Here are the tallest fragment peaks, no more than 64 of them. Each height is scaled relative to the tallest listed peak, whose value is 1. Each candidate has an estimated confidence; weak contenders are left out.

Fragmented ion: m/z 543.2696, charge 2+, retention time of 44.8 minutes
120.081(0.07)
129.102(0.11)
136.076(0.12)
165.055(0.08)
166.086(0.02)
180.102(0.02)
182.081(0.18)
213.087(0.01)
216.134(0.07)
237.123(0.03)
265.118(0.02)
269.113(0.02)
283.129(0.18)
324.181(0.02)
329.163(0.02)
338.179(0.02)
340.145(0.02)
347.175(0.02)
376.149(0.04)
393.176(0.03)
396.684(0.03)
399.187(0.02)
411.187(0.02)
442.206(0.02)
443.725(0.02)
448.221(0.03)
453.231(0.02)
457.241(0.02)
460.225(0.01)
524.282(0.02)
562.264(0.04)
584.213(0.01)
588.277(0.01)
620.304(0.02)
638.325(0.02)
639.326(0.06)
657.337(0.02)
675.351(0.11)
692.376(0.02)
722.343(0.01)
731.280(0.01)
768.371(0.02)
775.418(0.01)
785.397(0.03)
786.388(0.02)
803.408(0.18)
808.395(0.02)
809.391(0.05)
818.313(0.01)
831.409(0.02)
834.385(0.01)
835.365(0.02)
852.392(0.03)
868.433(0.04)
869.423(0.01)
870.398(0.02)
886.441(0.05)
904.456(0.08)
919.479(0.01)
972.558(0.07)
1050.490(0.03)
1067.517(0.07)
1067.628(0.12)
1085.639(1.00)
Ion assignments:
182.081  y1
283.129  y2
411.187  y3
870.398  y8
216.134  b2
347.175  b3
448.221  b4
562.264  b6
675.351  b7
338.179  b7++
803.408  b8
904.456  b9
265.118  y2-H2O
393.176  y3-H2O
620.304  y6-H2O
722.343  y7-NH3
852.392  y8-H2O
329.163  b3-H2O
657.337  b7-H2O
785.397  b8-H2O
786.388  b8-NH3
886.441  b9-H2O
443.725  b9-H2O++
775.418  a8
136.076  imm Y
Peptide: SKMTGGLQTY
P(correct): 0.99
Molecular formula: C46H76N12O16S; Cleavages seen: 7 of 9; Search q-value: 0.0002; Protein: Calcium-activated chloride channel regulator 1 (CLCA1, A8K7I4); Measured neutral mass: 1084.525 Da; Residues whose order the peaks leave open: S1-K2

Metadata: Derived from Homo sapiens. Sample conditions: material: primary tumor tissue (colon); clinical group: colorectal adenocarcinoma; extract: HLA class I peptides (W6/32 immunoprecipitation). Digestion protocol: none (no protease). Mass spectrometer used: Orbitrap Ascend.